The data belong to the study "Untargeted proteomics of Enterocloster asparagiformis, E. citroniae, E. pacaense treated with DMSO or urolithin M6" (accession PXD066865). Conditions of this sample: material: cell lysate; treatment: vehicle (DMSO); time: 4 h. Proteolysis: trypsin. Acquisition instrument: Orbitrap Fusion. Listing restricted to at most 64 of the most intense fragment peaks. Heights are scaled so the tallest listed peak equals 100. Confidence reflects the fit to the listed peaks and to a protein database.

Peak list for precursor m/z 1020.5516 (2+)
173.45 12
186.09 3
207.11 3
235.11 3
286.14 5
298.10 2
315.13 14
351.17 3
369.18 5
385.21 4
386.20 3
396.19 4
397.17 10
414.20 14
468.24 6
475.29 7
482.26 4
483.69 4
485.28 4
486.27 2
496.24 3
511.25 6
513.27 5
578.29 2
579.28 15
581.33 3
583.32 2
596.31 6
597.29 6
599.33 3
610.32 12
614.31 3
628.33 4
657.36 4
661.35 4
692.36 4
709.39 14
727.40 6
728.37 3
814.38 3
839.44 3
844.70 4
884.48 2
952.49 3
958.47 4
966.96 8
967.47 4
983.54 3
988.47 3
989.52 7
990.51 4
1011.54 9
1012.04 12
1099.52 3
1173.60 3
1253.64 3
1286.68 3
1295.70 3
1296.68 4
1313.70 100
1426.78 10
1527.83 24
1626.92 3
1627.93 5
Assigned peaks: b2 = 186.09; internal GEV = 286.14; b3-17 = 298.10; b3 = 315.13; internal GEVV = 385.21; a4 = 386.20; b4-18 = 396.19; b4-17 = 397.17; b4 = 414.20; y5 = 475.29; b5-17 = 496.24; b5 = 513.27; b6-18 = 596.31; b6 = 614.31; y13^2 = 657.36; y7 = 661.35; b7-18 = 709.39; b7 = 727.40; y10 = 989.52; precursor-18^2 = 1011.54; precursor-17^2 = 1012.04; y13-18 = 1295.70; y13-17 = 1296.68; y13 = 1313.70; y14 = 1426.78; y15 = 1527.83; y16 = 1626.92; y16 isotope = 1627.93
Sequence: QGEVVTLPNINTIADGTAVK [very likely, 90%]
Mods: none | Formula: C88H150N24O31 | Explained intensity: 65% | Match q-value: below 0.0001 | Organism: [Clostridium] asparagiforme